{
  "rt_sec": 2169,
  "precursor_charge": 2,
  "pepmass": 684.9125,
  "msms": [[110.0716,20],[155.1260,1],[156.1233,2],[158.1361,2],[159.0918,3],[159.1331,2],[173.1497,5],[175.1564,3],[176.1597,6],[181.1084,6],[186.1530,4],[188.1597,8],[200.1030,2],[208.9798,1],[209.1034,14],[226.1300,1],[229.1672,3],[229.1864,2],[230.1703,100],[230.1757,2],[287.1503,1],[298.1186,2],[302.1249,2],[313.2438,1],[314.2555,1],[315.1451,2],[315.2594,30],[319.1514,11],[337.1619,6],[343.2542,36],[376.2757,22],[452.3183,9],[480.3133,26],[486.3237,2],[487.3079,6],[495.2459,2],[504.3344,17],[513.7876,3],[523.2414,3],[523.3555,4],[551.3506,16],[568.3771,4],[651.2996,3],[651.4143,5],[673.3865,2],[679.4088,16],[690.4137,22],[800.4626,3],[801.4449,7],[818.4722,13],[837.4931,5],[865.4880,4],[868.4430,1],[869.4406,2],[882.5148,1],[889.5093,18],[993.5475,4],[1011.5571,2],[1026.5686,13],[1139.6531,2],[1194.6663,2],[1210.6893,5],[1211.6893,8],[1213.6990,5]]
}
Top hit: (tmt)-IHAQWQK(tmt)
Match probability: 99%
Mass error: +1.8 ppm
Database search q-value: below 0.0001
Source protein: Hydroxymethylglutaryl-CoA synthase, cytoplasmic (HMGCS1, Q01581)
Residues: 240-246
Observed mass: 1367.810 Da
Residues whose order the peaks leave open: none
Ions assigned:
376.2757	y1
504.3344	y2
690.4137	y3
818.4722	y4
889.5093	y5
1026.5686	y6
513.7876	y6++
343.2542	b1
480.3133	b2
551.3506	b3
679.4088	b4
865.4880	b5
993.5475	b6
486.3237	y2-H2O
487.3079	y2-NH3
673.3865	y3-NH3
800.4626	y4-H2O
801.4449	y4-NH3
315.2594	a1
452.3183	a2
523.3555	a3
651.4143	a4
837.4931	a5
181.1084	int(HA-CO)
200.1030	int(AQ)
209.1034	int(HA)
287.1503	int(QW-CO)
315.1451	int(QW)
337.1619	int(HAQ)
523.2414	int(HAQW)
110.0716	immonium H
159.0918	immonium W
230.1703	tag ion

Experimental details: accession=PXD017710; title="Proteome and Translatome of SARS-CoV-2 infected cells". Species: Homo sapiens. Human cells were infected with SARS-CoV-2 and their proteome and translatome were profiled at 2, 6, 10 and 24 hours after infection. Samples were multiplexed with TMT labelling, with a bridge channel of control sample, and the pooled multiplex was fractionated by high-pH reversed-phase chromatography. Proteins were digested with trypsin. Instrument: Q Exactive HF (fragmentation by HCD).